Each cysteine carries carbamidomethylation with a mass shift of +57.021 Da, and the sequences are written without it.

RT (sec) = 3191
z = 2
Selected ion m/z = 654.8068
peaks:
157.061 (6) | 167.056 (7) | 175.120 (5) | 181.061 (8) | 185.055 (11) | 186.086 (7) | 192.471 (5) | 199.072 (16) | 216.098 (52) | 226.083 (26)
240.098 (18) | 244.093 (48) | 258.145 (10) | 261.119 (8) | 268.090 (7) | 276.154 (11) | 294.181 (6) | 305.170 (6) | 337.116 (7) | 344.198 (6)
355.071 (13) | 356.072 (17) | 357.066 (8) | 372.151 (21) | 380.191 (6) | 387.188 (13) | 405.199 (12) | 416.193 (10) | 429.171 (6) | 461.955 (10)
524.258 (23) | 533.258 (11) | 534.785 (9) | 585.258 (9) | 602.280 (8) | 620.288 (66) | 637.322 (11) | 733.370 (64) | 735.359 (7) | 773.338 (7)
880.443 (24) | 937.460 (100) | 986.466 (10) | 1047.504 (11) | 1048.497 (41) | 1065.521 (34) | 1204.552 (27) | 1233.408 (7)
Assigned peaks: y2 (276.154) | y3 (405.199) | y4 (533.258) | y5 (620.288) | y6 (733.370) | y7 (880.443) | y8 (937.460) | y9 (1065.521) | b2 (244.093) | b3 (372.151) | b4 (429.171) | y2-18 (258.145) | y3-18 (387.188) | y5-18 (602.280) | y9-18 (1047.504) | y9-17 (1048.497) | y9-18^2+ (524.258) | b2-18 (226.083) | a2 (216.098) | int. QG (186.086)
Interpretation: NEQGFLSQEEK, probability 99%
Modified residues: none; Intensity explained: 69%; Bonds covered: 8 of 10; Source protein: RNA ligase (aq_1106, O67191); Position in protein: 160-170; Species: Aquifex aeolicus; Neutral mass: 1307.599 Da

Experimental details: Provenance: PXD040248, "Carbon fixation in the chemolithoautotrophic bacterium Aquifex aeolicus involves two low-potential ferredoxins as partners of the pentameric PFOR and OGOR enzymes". The sample material stems from Aquifex aeolicus. Recorded for this sample: strain: VF5; material: cells; medium: SME mineral medium with thiosulfate under H2/CO2; time: late exponential phase; extract: total protein extract (5% SDS), S-Trap digestion. The enzyme used for digestion was trypsin. Instrument: Q Exactive, HCD.